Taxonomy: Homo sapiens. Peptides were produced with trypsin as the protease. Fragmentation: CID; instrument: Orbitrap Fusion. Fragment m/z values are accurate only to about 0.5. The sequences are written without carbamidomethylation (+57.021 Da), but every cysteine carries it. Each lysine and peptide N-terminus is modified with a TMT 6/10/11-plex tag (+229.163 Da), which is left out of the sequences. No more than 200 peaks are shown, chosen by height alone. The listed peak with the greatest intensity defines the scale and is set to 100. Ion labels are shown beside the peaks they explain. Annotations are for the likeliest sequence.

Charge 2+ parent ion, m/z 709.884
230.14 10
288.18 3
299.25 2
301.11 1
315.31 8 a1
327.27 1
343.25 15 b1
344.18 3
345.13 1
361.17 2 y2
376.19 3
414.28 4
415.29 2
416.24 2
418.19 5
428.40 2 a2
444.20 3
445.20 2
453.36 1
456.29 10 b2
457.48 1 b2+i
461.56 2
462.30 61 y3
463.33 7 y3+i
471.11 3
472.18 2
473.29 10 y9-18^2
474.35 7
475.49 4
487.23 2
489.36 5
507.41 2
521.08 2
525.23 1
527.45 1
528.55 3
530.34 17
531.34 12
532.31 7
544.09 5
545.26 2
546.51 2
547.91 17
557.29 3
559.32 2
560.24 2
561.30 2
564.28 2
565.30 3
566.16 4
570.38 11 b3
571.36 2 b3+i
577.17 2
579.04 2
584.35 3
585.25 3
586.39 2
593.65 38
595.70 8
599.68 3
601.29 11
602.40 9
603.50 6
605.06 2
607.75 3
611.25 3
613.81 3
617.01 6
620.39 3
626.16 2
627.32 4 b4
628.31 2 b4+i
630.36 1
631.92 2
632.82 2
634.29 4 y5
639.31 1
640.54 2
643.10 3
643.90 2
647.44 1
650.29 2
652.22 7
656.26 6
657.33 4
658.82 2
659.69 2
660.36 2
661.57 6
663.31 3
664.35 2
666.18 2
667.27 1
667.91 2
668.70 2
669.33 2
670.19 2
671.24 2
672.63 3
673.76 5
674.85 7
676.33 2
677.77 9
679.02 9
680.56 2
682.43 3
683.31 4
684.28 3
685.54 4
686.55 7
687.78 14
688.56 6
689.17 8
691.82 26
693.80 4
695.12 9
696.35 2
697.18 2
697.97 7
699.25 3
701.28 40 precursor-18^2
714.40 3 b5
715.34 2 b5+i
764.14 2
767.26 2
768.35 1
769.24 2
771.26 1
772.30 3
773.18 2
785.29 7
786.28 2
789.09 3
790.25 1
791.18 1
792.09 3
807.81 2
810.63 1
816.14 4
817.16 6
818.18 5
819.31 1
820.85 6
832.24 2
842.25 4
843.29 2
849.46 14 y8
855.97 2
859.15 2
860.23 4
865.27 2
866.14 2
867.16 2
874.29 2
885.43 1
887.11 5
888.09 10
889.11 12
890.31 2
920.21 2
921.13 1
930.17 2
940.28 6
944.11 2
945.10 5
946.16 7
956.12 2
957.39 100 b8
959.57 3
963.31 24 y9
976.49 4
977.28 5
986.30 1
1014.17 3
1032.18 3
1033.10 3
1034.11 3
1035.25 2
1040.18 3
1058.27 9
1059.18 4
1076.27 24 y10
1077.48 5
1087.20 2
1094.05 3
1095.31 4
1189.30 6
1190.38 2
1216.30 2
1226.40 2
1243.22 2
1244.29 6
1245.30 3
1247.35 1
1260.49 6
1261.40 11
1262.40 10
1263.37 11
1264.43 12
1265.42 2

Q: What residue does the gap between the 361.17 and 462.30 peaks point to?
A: The residue matching the gap of 101.13 is threonine (T), residue mass 101.05.

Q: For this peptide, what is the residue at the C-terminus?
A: Arginine (R).

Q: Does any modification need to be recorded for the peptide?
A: None to report.

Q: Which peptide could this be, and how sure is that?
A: LLNGSAGDTWR
Chance of being right: 99%

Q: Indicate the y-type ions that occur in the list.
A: y2, y3, y5, y8, y9 and y10.